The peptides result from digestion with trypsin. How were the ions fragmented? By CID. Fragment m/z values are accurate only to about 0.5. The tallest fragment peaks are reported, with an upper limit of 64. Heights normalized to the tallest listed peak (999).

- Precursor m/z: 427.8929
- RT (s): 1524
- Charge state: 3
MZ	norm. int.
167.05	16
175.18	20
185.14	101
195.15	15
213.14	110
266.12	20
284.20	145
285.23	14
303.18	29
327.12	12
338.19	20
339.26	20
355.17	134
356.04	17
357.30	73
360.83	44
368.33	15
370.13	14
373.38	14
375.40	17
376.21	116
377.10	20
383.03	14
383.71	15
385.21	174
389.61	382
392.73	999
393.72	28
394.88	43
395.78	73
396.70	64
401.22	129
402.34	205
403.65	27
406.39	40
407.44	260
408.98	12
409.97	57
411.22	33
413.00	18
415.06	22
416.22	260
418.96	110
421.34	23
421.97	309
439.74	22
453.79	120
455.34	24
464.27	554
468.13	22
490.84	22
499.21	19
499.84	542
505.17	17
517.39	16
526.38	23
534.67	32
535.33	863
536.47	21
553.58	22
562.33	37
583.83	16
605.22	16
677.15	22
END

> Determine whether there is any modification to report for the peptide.
Yes (a TMT 6/10/11-plex tag on K10).

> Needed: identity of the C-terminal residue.
Lysine [K].

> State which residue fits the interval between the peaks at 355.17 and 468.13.
The distance between the peaks is 112.96, which fits the residue mass of leucine or isoleucine (L/I), 113.08.

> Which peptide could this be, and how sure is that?
DPAALHDGEK[TMT6plex] (confidence 0.99)

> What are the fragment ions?
535.33 is y8^2+ | 464.27 is y6^2+ | 499.84 is y7^2+ | 389.61 is b8^2+ or y9^3+ | 421.97 is parent-H2O^3+ | 284.20 is b3 | 355.17 is b4 | 453.79 is b9^2+ | 376.21 is y1 | 213.14 is b2 | 185.14 is a2 | 360.83 is b7^2+ | 562.33 is y3 | 303.18 is b6^2+ | 468.13 is b5 | 377.10 is y1 isotope | 356.04 is b4 isotope

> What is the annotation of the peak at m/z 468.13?
m/z 468.13, ion b5, the first 5 residues (DPAAL), charge 1+.

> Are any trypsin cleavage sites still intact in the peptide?
None.

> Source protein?
Calmodulin-regulated spectrin-associated protein 1 (Camsap1, A2AHC3), residues 979 to 988.

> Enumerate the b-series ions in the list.
b2, b3, b4, b5, b6, b7 and b9.